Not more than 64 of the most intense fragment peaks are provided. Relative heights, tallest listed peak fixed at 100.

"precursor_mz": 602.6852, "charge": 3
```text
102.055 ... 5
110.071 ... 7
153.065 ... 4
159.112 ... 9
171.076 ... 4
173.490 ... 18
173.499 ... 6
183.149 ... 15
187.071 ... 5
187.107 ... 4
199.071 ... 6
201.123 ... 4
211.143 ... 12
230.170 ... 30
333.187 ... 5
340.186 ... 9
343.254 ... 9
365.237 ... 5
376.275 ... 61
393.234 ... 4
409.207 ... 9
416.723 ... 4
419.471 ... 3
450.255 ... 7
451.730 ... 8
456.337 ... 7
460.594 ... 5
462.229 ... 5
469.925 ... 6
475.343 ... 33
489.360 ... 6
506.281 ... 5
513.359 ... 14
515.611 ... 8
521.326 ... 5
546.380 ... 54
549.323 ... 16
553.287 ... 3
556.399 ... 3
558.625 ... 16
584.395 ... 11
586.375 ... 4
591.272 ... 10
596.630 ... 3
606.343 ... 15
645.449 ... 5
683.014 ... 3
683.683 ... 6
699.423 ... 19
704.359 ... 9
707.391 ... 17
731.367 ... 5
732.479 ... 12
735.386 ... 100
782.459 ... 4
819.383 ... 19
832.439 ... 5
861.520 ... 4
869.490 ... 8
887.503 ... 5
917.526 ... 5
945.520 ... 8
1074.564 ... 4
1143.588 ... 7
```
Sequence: [+229.1629]-YGVGEPLESVAVK[+229.1629], probability 0.99
Calculated mass: 1805.0340 Da; Matched intensity: 63%; Backbone bonds with an ion: 12 of 12; Precursor neutral mass: 1805.034 Da; Order taken from the database: none
Annotation: b5 = 735.39, y1 = 376.28, y3 = 546.38, y2 = 475.34, cleaved tag = 230.17, a5 = 707.39, b3 = 549.32, internal PL-CO = 183.15, b4 = 606.34, internal PL = 211.14, y5 = 732.48, internal EPL = 340.19, internal SV-CO = 159.11, b7 = 945.52, b2 = 450.26, b9-H2O = 1143.59, imm(E) = 102.06, b6 = 832.44, internal GE = 187.07, a1 = 365.24, a3 = 521.33, a7 = 917.53, y4 = 645.45, y6 = 861.52, b1 = 393.23, b8 = 1074.56, internal SV = 187.11
Likely also present: [+229.1629]-ILGADTSVDLEETGR, 3+, precursor 602.32. Ions: y3 = 333.19, b2 = 456.34, y4 = 462.23, b3 = 513.36, b4 = 584.40, y5 = 591.27, b5 = 699.42, y6 = 704.36, y7 = 819.38, b7 = 887.50

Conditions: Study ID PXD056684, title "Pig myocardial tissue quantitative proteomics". Sample source (organism): Sus scrofa domesticus. Conditions of this sample: strain: Large White; material: myocardial tissue. The protease here was trypsin. Spectra were recorded on Orbitrap Fusion using HCD fragmentation.